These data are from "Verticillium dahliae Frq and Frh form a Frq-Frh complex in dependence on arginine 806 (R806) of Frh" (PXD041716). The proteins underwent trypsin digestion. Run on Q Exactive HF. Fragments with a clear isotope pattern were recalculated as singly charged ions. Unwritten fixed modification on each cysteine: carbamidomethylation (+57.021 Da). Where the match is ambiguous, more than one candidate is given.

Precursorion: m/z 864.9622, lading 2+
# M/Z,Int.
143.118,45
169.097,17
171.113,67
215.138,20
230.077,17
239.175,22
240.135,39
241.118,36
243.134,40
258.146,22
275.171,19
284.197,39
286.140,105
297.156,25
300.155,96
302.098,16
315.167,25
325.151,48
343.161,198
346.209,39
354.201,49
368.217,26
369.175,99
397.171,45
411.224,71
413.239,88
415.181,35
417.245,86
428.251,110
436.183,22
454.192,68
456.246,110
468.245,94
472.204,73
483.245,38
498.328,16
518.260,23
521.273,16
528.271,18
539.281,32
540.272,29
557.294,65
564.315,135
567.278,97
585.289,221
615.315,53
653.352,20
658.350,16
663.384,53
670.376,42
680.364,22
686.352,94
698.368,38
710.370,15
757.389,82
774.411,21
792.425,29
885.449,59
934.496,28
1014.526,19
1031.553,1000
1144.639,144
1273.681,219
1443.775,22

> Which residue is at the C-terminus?
Lysine [K].

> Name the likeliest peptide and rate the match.
GDLGIEIPAAEVFAAQK
Confidence in the match: firm
Other contenders: -

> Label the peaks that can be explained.
int(LG-CO) = 143.118 | int(PA) = 169.097 | int(LG) = 171.113 | int(IE-CO) = 215.138 | int(PAA) = 240.135 | int(IE) = 243.134 | a3 = 258.146 | y2 = 275.171 | int(LGI) = 284.197 | b3 = 286.140 | int(GIE) = 300.155 | a4 = 315.167 | b4-H2O = 325.151 | b4 = 343.161 | y3 = 346.209 | int(PAAE) = 369.175 | int(EIPA) = 411.224 | int(LGIE) = 413.239 | y4 = 417.245 | a5 = 428.251 | b5 = 456.246 | int(PAAEV) = 468.245 | a6 = 557.294 | y5 = 564.315 | b6-H2O = 567.278 | b6 = 585.289 | int(PAAEVF) = 615.315 | y6 = 663.384 | a7 = 670.376 | b7-H2O = 680.364 | b7 = 698.368 | y7-H2O = 774.411 | y7 = 792.425 | y9 = 934.496 | y10-NH3 = 1014.526 | y10 = 1031.553 | y11 = 1144.639 | y12 = 1273.681 | y14 = 1443.775

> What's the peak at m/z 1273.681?
m/z 1273.681 is identified as y12, representing the last 12 residues (EIPAAEVFAAQK), charge 1+.